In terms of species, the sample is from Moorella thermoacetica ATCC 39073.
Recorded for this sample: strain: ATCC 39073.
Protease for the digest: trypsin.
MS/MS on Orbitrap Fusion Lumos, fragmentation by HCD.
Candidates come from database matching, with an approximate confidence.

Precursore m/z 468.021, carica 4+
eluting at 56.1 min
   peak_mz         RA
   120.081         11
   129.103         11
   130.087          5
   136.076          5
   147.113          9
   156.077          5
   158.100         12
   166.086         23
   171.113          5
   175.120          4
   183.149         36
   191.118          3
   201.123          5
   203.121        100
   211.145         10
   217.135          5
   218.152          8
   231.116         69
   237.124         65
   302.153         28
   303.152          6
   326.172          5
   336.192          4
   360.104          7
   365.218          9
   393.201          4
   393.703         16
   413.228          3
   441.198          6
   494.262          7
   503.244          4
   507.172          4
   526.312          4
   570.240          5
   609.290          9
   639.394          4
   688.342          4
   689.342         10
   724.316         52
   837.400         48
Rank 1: EIKPVTVATYQIITHR
Assignment confidence: very likely, 90%
Other possibilities: none
Modifications: none
Share of listed intensity explained: 3%
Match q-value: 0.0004
Measured neutral mass: 1868.055 Da
Order not shown by the fragments: E1-Q11, T14-H15
Matched peaks:
m/z 136.076: immonium Y
m/z 175.120: y(1)
m/z 413.228: y(3)
m/z 526.312: y(4)
m/z 639.394: y(5)